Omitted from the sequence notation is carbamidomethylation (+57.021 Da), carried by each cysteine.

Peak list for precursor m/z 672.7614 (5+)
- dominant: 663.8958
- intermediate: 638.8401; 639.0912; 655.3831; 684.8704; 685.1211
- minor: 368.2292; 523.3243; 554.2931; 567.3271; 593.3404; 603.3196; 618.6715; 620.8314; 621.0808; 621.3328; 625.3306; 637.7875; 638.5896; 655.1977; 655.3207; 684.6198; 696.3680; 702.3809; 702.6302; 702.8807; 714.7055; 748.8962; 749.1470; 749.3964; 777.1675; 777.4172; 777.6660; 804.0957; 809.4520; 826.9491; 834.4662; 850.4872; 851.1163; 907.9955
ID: TSENKDKEIERIQTVEGALPIGAAIAADAIVH, 60% / something unlisted, 40%
Peak annotations:
368.2292 y3
554.2931 y5
625.3306 y6
696.3680 y7
809.4520 y8
714.7055 b19(3+)
851.1163 b24(3+)

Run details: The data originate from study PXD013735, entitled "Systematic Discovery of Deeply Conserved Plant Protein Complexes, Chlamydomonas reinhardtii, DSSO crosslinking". Sample species: Chlamydomonas reinhardtii. Sample details: run type: fraction series; strain: UTEX 90; material: whole-cell native extract; treatment: DSSO crosslinking (0.5 mM, 1 hour); extract: size exclusion chromatography fraction of native extract; fraction: SEC fraction 6. Protease used: chymotrypsin. Fragment spectra were generated by CID and measured on Orbitrap Fusion Lumos.